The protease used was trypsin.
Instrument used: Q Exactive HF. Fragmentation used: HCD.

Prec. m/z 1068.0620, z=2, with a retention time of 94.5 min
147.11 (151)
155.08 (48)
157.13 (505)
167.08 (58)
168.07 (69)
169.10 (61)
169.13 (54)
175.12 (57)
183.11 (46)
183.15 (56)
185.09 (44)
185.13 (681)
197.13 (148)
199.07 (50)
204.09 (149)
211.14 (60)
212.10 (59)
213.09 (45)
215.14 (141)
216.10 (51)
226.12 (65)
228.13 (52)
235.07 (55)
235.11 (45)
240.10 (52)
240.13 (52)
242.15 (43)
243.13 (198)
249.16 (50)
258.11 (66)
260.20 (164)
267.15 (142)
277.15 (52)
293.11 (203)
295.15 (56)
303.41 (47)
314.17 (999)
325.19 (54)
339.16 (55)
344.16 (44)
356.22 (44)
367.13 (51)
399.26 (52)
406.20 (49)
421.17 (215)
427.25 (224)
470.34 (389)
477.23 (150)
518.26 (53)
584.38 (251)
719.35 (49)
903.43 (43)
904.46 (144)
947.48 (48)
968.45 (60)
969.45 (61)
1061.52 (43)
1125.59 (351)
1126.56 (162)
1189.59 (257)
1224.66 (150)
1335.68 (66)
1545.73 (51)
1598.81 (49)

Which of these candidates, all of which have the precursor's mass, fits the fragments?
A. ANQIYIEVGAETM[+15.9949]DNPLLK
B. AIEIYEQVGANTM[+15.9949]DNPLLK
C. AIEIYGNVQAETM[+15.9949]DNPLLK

B = AIEIYEQVGANTM[+15.9949]DNPLLK. Counting the matched b and y ions gives 5 for A, 12 for B and 9 for C.

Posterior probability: 90%
Fragment ions: 147.11 is y1+, 260.20 is y2+, 470.34 is y4+, 584.38 is y5+, 947.48 is y8+, 1061.52 is y9+, 1189.59 is y11+, 1545.73 is y14+, 185.13 is b2+, 314.17 is b3+, 427.25 is b4+, 719.35 is b6+, 1125.59 is y11-CH4SO+, 1224.66 is y12-CH4SO+, 157.13 is a2+, 399.26 is a4+, 183.15 is PL-CO internal, 211.14 is PL internal, 212.10 is NP internal, 215.14 is IE-CO internal, 216.10 is NT internal, 228.13 is QV internal, 240.10 is EQ-H2O internal, 243.13 is IE internal, 249.16 is IY-CO internal, 258.11 is EQ internal, 277.15 is IY internal, 293.11 is YE internal, 325.19 is NPL internal, 344.16 is GANT internal, 356.22 is IEI internal, 406.20 is EIY internal, 421.17 is YEQ internal